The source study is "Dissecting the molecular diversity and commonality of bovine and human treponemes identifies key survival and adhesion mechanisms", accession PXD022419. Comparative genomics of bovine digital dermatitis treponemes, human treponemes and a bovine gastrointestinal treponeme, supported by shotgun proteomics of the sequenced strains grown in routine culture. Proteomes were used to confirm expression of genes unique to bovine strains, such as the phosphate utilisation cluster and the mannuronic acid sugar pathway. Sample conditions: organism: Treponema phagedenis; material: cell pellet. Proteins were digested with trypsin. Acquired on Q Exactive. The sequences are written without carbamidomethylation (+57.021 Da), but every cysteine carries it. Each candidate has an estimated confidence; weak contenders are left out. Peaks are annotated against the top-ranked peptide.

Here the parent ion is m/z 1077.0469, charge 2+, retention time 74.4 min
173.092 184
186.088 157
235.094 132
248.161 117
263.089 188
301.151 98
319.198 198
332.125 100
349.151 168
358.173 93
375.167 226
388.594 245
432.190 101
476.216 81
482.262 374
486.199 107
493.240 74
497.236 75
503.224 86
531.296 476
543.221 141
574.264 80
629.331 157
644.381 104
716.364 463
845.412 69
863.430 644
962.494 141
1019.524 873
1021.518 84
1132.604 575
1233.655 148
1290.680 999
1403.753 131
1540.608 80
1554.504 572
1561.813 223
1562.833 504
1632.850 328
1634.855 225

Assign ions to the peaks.
248.161  y2
319.198  y3
482.262  y4
629.331  y5
716.364  y6
962.494  y8
1019.524  y9
1132.604  y10
1233.655  y11
1403.753  y13
173.092  b2
301.151  b3
358.173  b4
863.430  b9
1290.680  b14
503.224  b5-H2O
574.264  b6-H2O
845.412  b9-H2O
186.088  internal QG
349.151  internal QGY

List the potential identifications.
* TAQGYAGTLGTLGVFSFYATK (almost certain, 99%)

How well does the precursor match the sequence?
The m/z should be 1077.0493 in theory, so the error is -2.2 ppm.